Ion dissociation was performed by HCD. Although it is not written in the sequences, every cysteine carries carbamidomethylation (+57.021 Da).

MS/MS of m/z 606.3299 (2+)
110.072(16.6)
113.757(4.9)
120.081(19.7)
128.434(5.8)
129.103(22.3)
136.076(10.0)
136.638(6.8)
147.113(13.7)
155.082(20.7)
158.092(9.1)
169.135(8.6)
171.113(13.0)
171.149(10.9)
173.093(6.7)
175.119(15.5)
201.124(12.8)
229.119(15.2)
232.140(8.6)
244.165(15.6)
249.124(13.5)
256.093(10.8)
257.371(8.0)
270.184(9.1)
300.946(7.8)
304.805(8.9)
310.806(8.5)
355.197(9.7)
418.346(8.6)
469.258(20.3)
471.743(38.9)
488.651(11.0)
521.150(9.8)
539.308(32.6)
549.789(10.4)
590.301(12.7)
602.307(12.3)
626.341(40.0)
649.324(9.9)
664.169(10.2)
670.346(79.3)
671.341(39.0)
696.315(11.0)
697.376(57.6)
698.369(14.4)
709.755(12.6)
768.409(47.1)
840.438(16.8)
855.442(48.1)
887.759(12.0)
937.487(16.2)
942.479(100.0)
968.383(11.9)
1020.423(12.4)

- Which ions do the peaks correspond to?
  y1 175.12, y2 232.14, y5 539.31, y6 626.34, y7 697.38, y8 768.41, y9 855.44, y10 942.48, y10(2+) 471.74, y12(2+) 549.79, b2 171.11, b3 270.18, y1-NH3 158.09, Imm-H 110.07

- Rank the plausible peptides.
  LGVSSAASGHLGR
Est. probability: 0.99